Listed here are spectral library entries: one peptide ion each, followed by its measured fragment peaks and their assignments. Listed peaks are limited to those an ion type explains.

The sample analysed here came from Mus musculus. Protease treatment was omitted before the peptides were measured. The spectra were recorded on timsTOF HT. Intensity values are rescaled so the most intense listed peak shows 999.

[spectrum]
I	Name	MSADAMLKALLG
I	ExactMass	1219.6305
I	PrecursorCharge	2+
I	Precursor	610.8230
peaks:
[272.105] 588 [b3-H2O]
[274.103] 284 [int. SAD]
[345.138] 386 [int. SADA]
[373.227] 123 [int. MLK]
[389.148] 117 [int. ADAM]
[405.142] 423 [b4]
[426.306] 667 [int. LKAL]
[460.223] 479 [b9++]
[476.185] 261 [b5]
[501.340] 540 [y5]
[516.765] 162 [b10++]
[589.213] 124 [b6-H2O]
[607.222] 348 [b6]
[614.427] 632 [y6]
[745.465] 960 [y7]
[816.492] 330 [y8]
[919.439] 999 [b9]
[931.525] 487 [y9]
[1032.518] 639 [b10]
[1089.593] 319 [y11]
Certainty: firm, 99%

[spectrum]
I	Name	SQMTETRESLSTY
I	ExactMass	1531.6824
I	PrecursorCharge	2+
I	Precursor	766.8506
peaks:
[216.096] 999 [b2]
[265.113] 175 [y2-H2O]
[283.127] 935 [y2]
[347.136] 918 [b3]
[352.150] 287 [y3-H2O]
[370.161] 889 [y3]
[448.187] 434 [b4]
[483.241] 272 [y4]
[516.725] 357 [b9-H2O++]
[525.733] 433 [b9++]
[559.224] 194 [b5-H2O]
[573.264] 566 [b10-H2O++]
[577.230] 161 [b5]
[582.270] 167 [b10++]
[616.782] 555 [b11-H2O++]
[617.285] 608 [b11-NH3++]
[650.294] 272 [y11-H2O++]
[667.304] 355 [b12-H2O++]
[667.808] 409 [b12-NH3++]
[714.331] 160 [y12-H2O++]
[757.847] 529 [parent-H2O++]
[855.420] 237 [y7]
[956.465] 570 [y8]
[963.419] 227 [b8]
[1085.518] 225 [y9]
[1163.534] 725 [b10]
[1186.552] 441 [y10]
[1317.585] 342 [y11]
Certainty: firm, 99%

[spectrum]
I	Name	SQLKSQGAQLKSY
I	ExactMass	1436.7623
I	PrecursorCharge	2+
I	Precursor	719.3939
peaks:
[199.070] 85 [b2-NH3]
[242.184] 158 [int. LK]
[269.111] 141 [y2]
[313.188] 77 [int. AQL]
[329.185] 321 [b3]
[370.244] 82 [int. QLK]
[397.208] 536 [y3]
[464.745] 173 [b9++]
[510.292] 182 [y4]
[521.282] 69 [b10++]
[544.306] 83 [b5]
[555.297] 95 [y10++]
[555.802] 106 [y10++ isotope]
[576.815] 77 [b11-NH3++]
[585.332] 427 [b11++]
[611.846] 365 [y11++]
[619.851] 287 [b12-H2O++]
[628.853] 999 [b12++]
[654.366] 66 [b6-H2O]
[672.369] 201 [b6]
[710.386] 286 [parent-H2O++]
[710.879] 312 [parent-NH3++]
[711.376] 487 [b7-H2O]
[729.387] 97 [b7]
[766.410] 212 [y7]
[800.426] 244 [b8]
[894.459] 148 [y8]
[928.485] 421 [b9]
[981.499] 391 [y9]
[1024.542] 97 [b10-NH3]
[1041.571] 638 [b10]
[1109.594] 196 [y10]
Certainty: firm, 99%